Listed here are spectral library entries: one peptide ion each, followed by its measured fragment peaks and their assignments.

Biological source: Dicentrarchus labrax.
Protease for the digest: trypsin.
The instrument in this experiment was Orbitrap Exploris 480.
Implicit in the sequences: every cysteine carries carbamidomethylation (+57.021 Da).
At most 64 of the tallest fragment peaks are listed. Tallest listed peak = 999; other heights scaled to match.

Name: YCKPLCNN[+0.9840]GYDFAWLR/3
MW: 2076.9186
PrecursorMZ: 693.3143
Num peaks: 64
120.081 184 immonium F
129.102 245
130.086 23
133.043 98 immonium C(cam)
136.076 999 immonium Y
147.113 55
159.092 61 immonium W
175.119 133 y1
181.097 235
183.149 99 internal PL-CO
185.092 24
193.098 30
204.080 38
207.113 50
211.144 50 internal PL
215.139 22
232.076 70
235.107 39
237.124 36
238.120 74
244.165 37
256.129 24
265.119 24
271.123 26
271.177 22 y2-NH3
272.105 24
279.099 23 internal YD
288.203 70 y2
289.133 59 internal CK
296.107 46 a2
307.075 39
309.158 27
324.101 128 b2
331.143 111
339.241 22 internal KPL
371.175 52 internal PLC
474.284 131 y3
475.293 29
485.216 28 internal PLCN
493.241 37
499.277 25
545.321 163 y4
571.329 22
600.244 33 internal PLCNN[+0.9840]
614.299 38
640.296 23
727.386 42
728.359 42
729.351 25
807.417 282 y6
813.880 44 y13 2+
869.419 38
877.922 94 y14 2+
936.399 27 b7
957.936 32 y15 2+
970.480 131 y7
973.486 22
1027.501 231 y8
1063.457 27
1096.522 47
1142.528 118 y9
1256.570 81 y10
1416.608 33 y11
1626.739 44 y13
How sure: 99%

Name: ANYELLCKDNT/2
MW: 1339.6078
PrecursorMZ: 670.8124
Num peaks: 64
120.081 85
129.102 999
130.087 117
133.043 75 immonium C(cam)
136.076 450 immonium Y
141.066 85
147.113 236
155.082 59
169.061 104 b2-NH3
171.150 45
173.092 232
175.119 97
178.053 115
186.088 350 b2
186.121 70
198.124 75
201.087 209
204.135 395
216.135 391
221.128 44
244.166 69
246.182 67
262.086 192
263.104 65
265.118 50
289.133 94
293.114 130
304.129 81
310.176 82
315.166 109
333.177 113
334.139 119
349.151 90 b3
362.170 57
406.196 49
409.246 125
425.150 259
433.169 48
446.263 58
461.162 59 b4-NH3
477.231 125 y4
519.192 54
524.213 56
529.302 73
547.314 51
569.813 162
620.227 53
625.829 45
637.260 146 y5
660.849 46
662.374 46
694.379 65
695.382 102
750.346 109 y6
809.405 146
810.406 264
863.432 108 y7
893.442 44
922.487 127
923.493 345
992.486 53 b8
1051.585 49
1095.567 47
1138.623 134
How sure: 99%

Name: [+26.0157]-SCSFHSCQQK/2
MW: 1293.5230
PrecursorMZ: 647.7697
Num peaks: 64
120.081 166 immonium F
126.055 101
129.102 999 y1-H2O
130.086 242 y1-NH3
131.081 366
138.055 84
147.113 349 y1
175.119 167
183.078 86
199.108 95
209.104 161
223.154 90
225.098 201 internal HS
232.140 84
240.132 107
246.091 373 a2
248.161 100
251.150 150
253.093 206
258.145 185 y2-NH3
270.108 260
274.086 299 b2
289.161 156
290.162 279
303.176 108
343.109 106 b3-H2O
361.121 116 b3
385.219 124 y3-H2O
386.205 96 y3-NH3
394.181 102 y6 2+
407.198 134
461.274 100
501.233 113
510.680 83 b8 2+
515.285 84
533.301 90
538.739 160
563.253 178 y4
612.293 124
613.280 97
615.308 125
617.246 105
629.318 209
629.725 94
630.316 346
632.766 183
638.222 98
638.753 144 p-H2O 2+
639.253 267 p-NH3 2+
645.246 106 b5
650.295 491 y5
682.322 95
732.273 91 b6
787.353 426 y6
877.365 118
892.319 83 b7
909.325 83
934.416 176 y7
979.434 100
991.437 96
1004.416 97 y8-NH3
1020.374 161 b8
1021.455 429 y8
1076.490 86
How sure: 85%

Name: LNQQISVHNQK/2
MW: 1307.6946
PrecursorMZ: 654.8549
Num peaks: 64
120.081 92
129.102 999 y1-H2O
130.087 177 y1-NH3
147.113 309 y1
175.119 91
183.113 260
200.139 134 a2
210.025 111
211.107 204 b2-NH3
226.082 174
228.135 626 b2
240.098 132
243.109 224 internal NQ
244.090 97
257.125 167 internal QQ
258.144 82 y2-NH3
291.165 87
312.156 81
339.166 154 b3-NH3
356.194 281 b3
357.177 125
361.029 100
371.166 125 internal NQQ
372.185 88 y3-NH3
373.222 116
389.214 330 y3
450.201 98
467.222 110 b4-NH3
484.252 232 b4
509.250 107 y4-NH3
523.771 130
526.273 536 y4
532.286 244 y9-H2O 2+
532.781 388 y9-NH3 2+
541.288 90 y9 2+
548.271 81
566.273 82
572.290 107
580.799 92
581.296 119
594.233 91
597.763 103
598.319 166
604.293 119
625.340 158 y5
645.818 98
646.335 157
674.386 121
695.339 185
712.374 884 y6
803.429 139
808.427 114 y7-NH3
825.458 628 y7
882.359 80
935.497 90
936.491 268 y8-NH3
950.497 138
953.515 333 y8
1015.466 141
1064.570 207
1079.503 167
1081.578 161 y9
1082.564 91
1206.585 93
How sure: 99%

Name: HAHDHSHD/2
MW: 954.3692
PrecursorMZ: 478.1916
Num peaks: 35
129.907 83
156.076 99
175.119 226
181.110 398 a2
197.103 85 internal HS-CO
209.103 999 b2
209.123 91
225.099 209 internal HS
253.095 191 y2-H2O
271.105 529 y2
272.900 89
324.052 82
328.153 246 b3-H2O
358.137 180 y3
372.139 119
387.235 106
389.177 88
397.675 129
409.666 102 y7 2+
414.257 393
415.270 117
420.683 135
443.082 90
460.245 115
461.180 154 b4
469.186 177 p-H2O 2+
495.199 114 y4
548.227 111
598.247 107 b5
610.223 224 y5
614.240 94
667.273 254 b6-H2O
685.281 180 b6
747.288 377 y6
818.314 160 y7
How sure: 99%